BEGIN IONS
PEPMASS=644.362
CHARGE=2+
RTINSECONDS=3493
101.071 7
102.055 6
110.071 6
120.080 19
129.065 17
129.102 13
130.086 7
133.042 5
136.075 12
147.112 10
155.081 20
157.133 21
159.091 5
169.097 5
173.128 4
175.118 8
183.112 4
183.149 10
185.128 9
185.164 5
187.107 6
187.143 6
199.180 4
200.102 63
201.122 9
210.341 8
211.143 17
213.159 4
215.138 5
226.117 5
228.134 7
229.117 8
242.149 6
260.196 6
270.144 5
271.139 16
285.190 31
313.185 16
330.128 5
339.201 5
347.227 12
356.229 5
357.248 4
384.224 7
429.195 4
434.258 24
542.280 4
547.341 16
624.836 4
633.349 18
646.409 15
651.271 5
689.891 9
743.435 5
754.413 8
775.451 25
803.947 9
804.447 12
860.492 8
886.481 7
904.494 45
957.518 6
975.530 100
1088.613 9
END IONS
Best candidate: AGAIAEEVLSSIK
Confidence: very high
Close rivals: none found
Elemental formula: C56H98N14O20; Calculated monoisotopic mass: 1286.7082 Da; Intensity explained: 67%; Source protein: ATP-dependent translocase ABCB1-like (LOC116301227, A0A6P8IH00); Position in protein: 270-282; Residues whose order the peaks leave open: A1-G2
Fragment matches: {"147.11": "y1+", "260.20": "y2+", "347.23": "y3+", "434.26": "y4+", "547.34": "y5+", "646.41": "y6+", "775.45": "y7+", "904.49": "y8+", "975.53": "y9+", "1088.61": "y10+", "129.07": "b2+", "200.10": "b3+", "313.19": "b4+", "384.22": "b5+", "129.10": "y1-H2O+", "130.09": "y1-NH3+", "886.48": "y8-H2O+", "957.52": "y9-H2O+", "101.07": "a2+", "285.19": "a4+", "356.23": "a5+", "157.13": "int AI-CO", "173.13": "int LS-CO", "183.11": "int LS-H2O", "185.13": "int AI", "185.16": "int VL-CO", "201.12": "int LS", "213.16": "int VL", "229.12": "int EV", "242.15": "int GAI", "330.13": "int AEE", "429.20": "int AEEV", "102.06": "Imm-E"}

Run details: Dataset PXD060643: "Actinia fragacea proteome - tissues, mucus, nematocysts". Species: Actinia fragacea. Conditions of this sample: extract: SDT buffer protein extract, trypsin digest. The proteins had been digested by trypsin. These spectra were measured on Q Exactive HF.